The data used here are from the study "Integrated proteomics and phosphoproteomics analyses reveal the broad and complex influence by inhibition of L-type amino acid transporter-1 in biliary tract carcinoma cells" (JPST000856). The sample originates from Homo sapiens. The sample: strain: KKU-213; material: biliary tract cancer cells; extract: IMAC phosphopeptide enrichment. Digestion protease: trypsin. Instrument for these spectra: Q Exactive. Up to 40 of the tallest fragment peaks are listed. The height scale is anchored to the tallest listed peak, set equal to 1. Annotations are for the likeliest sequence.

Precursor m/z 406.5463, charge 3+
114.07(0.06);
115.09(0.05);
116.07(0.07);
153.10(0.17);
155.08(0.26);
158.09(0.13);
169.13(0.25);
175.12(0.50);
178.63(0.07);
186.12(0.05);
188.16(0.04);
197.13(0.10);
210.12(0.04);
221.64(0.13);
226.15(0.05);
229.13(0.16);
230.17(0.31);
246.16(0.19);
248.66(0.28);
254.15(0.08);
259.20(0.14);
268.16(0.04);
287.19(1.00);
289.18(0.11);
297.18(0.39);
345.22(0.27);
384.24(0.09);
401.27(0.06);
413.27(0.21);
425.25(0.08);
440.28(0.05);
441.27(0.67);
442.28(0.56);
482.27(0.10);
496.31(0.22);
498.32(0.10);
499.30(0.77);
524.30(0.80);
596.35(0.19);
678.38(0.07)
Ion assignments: y1 (175.12), y2 (246.16), y3 (345.22), y4 (442.28), y4++ (221.64), y5 (499.30), y6 (596.35), b1 (287.19), b2 (384.24), b3 (441.27), y1-NH3 (158.09), y2-NH3 (229.13), y4-NH3 (425.25), y5-NH3 (482.27), b4-H3PO4 (524.30), b6-H3PO4 (678.38), a1 (259.20), a3 (413.27), int(PG) (155.08), int(PV-CO) (169.13), int(PV) (197.13), int(GPV) (254.15), int(PVA) (268.16), tag ion (230.17)
ID: [TMT6plex]-GPGT[Phospho]PGPVAR
Confidence: confident
Modified residues: a TMT 6/10/11-plex tag on the N-terminus and phosphorylation on T4
Chemical formula: C47[13C]4H86N14[15N]O17P
Theoretical neutral mass: 1216.6168 Da
Precursor mass error: +0.2 ppm
Share of listed intensity explained: 80%
Cleavages seen: 9 of 9
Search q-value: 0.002
Source protein: ADP-ribosylation factor-like protein 6-interacting protein 6 (ARL6IP6, Q8N6S5)
Measured neutral mass: 1216.617 Da